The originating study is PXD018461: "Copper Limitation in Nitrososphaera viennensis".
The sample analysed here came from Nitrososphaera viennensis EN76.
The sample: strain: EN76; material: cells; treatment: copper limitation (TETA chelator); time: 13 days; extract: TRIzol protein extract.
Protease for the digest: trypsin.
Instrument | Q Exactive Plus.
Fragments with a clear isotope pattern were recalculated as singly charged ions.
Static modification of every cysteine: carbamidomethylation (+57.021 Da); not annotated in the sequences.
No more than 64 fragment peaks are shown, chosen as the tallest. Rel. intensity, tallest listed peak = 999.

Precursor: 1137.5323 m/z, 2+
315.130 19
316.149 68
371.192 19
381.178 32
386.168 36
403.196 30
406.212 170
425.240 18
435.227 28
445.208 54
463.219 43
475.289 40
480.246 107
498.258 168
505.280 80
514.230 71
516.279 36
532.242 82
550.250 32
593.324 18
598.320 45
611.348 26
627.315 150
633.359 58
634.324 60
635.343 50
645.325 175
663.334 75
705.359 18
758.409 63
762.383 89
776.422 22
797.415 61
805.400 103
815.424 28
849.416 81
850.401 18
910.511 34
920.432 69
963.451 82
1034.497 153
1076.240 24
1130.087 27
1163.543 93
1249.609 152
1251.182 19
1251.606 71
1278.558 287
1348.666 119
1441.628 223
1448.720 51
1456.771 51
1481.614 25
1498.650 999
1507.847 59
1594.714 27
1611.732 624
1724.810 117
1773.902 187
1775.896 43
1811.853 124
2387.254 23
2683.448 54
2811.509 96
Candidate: ESVFSILGYDEANSGAEVMQK [secure, 99%]
Mods: none; Elemental formula: C98H152N24O36S; Intensity explained: 65%; Backbone bonds with an ion: 16 of 20; Taxon: Nitrososphaera viennensis; Precursor neutral mass: 2273.050 Da
What each peak is: {"1498.650": "y14", "1611.732": "y15", "1278.558": "y12", "1441.628": "y13", "645.325": "b6-H2O", "406.212": "y3", "1034.497": "y10", "1811.853": "y17", "1724.810": "y16", "1163.543": "y11", "762.383": "y7", "963.451": "y9", "532.242": "b5-H2O", "849.416": "y8", "505.280": "y4", "663.334": "b6", "316.149": "b3", "758.409": "b7-H2O", "634.324": "y5", "445.208": "b4-H2O", "635.343": "a6", "463.219": "b4", "550.250": "b5", "815.424": "b8-H2O", "435.227": "a4", "1594.714": "y15-NH3", "1481.614": "y14-NH3", "776.422": "b7", "315.130": "internal EAN", "705.359": "y6"}